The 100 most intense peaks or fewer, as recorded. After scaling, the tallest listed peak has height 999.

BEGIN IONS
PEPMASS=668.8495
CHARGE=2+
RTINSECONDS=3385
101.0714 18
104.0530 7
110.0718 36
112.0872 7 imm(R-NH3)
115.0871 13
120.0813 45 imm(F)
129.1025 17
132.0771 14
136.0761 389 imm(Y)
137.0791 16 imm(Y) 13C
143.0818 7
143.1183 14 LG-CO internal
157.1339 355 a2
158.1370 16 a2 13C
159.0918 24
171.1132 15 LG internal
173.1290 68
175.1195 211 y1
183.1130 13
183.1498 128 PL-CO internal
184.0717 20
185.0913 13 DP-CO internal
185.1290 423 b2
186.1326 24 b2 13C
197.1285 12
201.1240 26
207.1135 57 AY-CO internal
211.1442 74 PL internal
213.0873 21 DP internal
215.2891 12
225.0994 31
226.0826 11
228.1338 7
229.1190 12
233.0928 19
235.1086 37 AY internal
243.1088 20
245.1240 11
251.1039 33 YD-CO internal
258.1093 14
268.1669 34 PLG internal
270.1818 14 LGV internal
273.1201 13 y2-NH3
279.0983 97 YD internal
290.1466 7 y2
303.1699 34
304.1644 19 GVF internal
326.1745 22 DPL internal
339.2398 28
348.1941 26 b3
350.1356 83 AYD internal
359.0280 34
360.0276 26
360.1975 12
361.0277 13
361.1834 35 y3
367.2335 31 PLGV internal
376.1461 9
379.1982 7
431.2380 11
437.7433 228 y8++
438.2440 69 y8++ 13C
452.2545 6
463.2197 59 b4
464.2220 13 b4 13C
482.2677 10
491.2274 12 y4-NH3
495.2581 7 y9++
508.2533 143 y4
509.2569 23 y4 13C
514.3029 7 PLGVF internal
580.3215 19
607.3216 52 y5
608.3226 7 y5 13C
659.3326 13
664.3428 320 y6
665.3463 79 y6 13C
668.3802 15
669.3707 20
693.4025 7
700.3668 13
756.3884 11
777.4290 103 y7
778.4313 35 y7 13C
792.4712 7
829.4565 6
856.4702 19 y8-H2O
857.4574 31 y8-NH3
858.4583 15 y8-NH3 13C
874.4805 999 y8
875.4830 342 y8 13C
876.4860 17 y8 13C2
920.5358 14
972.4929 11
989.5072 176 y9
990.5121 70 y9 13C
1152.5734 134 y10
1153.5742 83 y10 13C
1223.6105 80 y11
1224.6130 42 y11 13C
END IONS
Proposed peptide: IAYDPLGVFADR
Reliability: firm
Also possible: none
Formula: C62H93N15O18 | Monoisotopic mass: 1335.6823 Da | Explained intensity: 88% | Cleavages seen: 11 of 11 | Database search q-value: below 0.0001 | Protein: OxPP cycle protein opcA (FRAAL4577, Q0RH16) | Position in protein: 130-141 | Taxon: Frankia alni | Neutral mass: 1335.684 Da

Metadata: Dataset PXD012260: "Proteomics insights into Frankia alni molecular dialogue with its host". The sample was taken from Frankia alni ACN14a. Sample conditions: strain: ACN14a. Digestion protease: trypsin. Acquisition instrument: Q Exactive.